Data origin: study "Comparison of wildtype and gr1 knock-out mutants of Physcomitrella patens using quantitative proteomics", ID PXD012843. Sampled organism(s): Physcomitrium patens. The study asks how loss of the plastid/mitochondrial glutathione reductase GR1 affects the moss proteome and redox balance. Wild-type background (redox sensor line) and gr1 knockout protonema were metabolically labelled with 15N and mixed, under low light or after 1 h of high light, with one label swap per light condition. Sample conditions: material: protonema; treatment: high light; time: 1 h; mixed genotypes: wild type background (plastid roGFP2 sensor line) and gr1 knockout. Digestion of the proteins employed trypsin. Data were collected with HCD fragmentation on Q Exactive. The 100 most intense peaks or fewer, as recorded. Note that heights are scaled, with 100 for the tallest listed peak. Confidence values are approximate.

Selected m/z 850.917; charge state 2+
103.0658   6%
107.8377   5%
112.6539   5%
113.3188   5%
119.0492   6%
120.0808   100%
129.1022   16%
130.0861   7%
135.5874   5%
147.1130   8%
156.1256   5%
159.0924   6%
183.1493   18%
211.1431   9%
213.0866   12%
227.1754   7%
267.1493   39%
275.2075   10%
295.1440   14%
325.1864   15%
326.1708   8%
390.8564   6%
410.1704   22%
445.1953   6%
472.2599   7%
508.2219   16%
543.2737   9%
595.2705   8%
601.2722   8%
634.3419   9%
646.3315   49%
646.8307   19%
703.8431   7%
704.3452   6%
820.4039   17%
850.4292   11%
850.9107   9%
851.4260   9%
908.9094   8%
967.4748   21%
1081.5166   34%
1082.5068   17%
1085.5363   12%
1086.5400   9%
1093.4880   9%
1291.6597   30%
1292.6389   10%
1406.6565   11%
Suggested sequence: FFDPLNFADTEEKK (99%)
Modified residues: none | Formula: C79H113N17O25 | From protein: Chlorophyll a-b binding protein, chloroplastic (LOC112281442, A9U3M1) | Residues: 229-242 | Protein's organism: Physcomitrium patens | Residues whose order the peaks leave open: P4-L5, A8-D9, T10-E12
Fragment assignments: 120.0808 = F immonium, 646.3315 = y11(2+), 267.1493 = a2, 1081.5166 = y9, 1291.6597 = y11, 410.1704 = b3, 967.4748 = y8, 646.8307 = y11(2+) iso1, 183.1493 = int(PL-CO), 820.4039 = y7, 129.1022 = y1-H2O, 325.1864 = int(PLN), 295.1440 = b2, 213.0866 = int(DP), 275.2075 = y2, 850.9107 = parent(2+), 634.3419 = y5, 211.1431 = int(PL), 326.1708 = int(DPL), 147.1130 = y1, 703.8431 = y12(2+), 130.0861 = y1-NH3, 704.3452 = y12(2+) iso1